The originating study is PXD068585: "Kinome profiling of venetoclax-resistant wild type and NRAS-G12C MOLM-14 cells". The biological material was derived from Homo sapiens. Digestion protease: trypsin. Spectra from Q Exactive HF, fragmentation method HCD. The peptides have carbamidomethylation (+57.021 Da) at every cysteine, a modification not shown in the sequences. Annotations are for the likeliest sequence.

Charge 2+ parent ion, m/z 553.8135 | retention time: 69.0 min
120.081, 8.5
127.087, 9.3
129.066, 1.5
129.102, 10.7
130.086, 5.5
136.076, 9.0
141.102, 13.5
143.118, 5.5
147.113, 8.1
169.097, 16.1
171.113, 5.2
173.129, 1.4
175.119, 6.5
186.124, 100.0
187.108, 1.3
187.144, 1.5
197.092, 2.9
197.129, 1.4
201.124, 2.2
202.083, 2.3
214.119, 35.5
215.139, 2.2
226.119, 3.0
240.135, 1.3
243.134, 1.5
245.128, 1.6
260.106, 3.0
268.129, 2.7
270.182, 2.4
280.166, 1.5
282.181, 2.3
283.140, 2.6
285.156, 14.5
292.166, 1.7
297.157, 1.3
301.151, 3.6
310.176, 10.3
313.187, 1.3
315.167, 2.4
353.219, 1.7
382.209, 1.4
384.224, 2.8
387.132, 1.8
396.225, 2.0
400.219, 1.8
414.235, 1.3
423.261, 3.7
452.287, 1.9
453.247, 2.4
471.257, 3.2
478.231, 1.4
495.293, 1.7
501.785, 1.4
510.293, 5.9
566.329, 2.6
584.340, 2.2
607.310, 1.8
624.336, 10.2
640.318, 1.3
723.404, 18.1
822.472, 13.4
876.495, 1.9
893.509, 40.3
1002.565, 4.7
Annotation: 147.113 -> y1; 310.176 -> y2; 423.261 -> y3; 510.293 -> y4; 624.336 -> y5; 723.404 -> y6; 822.472 -> y7; 893.509 -> y8; 214.119 -> b2; 285.156 -> b3; 384.224 -> b4; 129.102 -> y1-18; 130.086 -> y1-17; 292.166 -> y2-18; 607.310 -> y5-17; 197.092 -> b2-17; 268.129 -> b3-17; 186.124 -> a2; 143.118 -> int(VA-28); 171.113 -> int(VA); 173.129 -> int(SL-28); 201.124 -> int(SL); 202.083 -> int(NS); 270.182 -> int(VAV); 283.140 -> int(VNS-18); 297.157 -> int(NSL-18); 301.151 -> int(VNS); 313.187 -> int(VVN); 315.167 -> int(NSL); 400.219 -> int(VVNS); 414.235 -> int(VNSL); 478.231 -> int(NSLY); 136.076 -> Imm-Y
Putative IDs:
- NVAVVNSLYK - 0.99
Matched intensity: 76%; From protein: Conserved oligomeric Golgi complex subunit 5 (COG5, Q9UP83); Order not fixed by the main ion series: N1-V2